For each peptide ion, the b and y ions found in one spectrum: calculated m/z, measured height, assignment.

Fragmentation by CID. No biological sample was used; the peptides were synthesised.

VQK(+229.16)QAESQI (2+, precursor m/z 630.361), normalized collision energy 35
228.1343 3 b2
260.1605 3 y2
347.1925 13 y3
357.2290 1 b4^2+
392.7476 4 b5^2+
457.2689 7 b6^2+
476.2351 7 y4
500.7849 22 b7^2+
516.7980 10 y7^2+
547.2722 19 y5
564.8141 100 b8^2+
580.8273 10 y8^2+
585.3922 37 b3
675.3308 6 y6
713.4507 13 b4
784.4879 19 b5
913.5305 46 b6
1000.5625 23 b7
1032.5887 15 y7

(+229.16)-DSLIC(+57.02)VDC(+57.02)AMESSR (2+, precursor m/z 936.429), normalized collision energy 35
345.1971 20 b1
349.1830 24 y3
432.2292 18 b2
478.2256 4 y4
527.7183 5 y9^2+
545.3132 35 b3
609.2661 4 y5
658.3973 38 b4
680.3032 5 y6
764.3336 2 y13^2+
818.4280 27 b5
840.3339 100 y7
917.4964 22 b6
955.3608 14 y8
1032.5233 77 b7
1054.4292 12 y9
1192.5540 5 b8
1214.4598 50 y10
1263.5911 10 b9
1327.5439 23 y11
1394.6316 9 b10
1440.6279 7 y12
1523.6742 11 b11
1527.6600 22 y13
1610.7062 1 b12
1697.7382 3 b13

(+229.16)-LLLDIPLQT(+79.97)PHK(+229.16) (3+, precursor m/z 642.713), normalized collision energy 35
257.1710 3 y2^2+
305.6974 10 y3^2+
343.2543 3 b1
376.2757 7 y1
456.3383 1 b2
513.3347 3 y2
516.7757 3 y6^2+
565.3021 5 y7^2+
569.4224 1 b3
610.3874 100 y3
621.8441 4 y8^2+
684.4493 12 b4
735.8996 1 y10^2+
797.5334 14 b5
1007.6702 3 b7
1135.7288 2 b8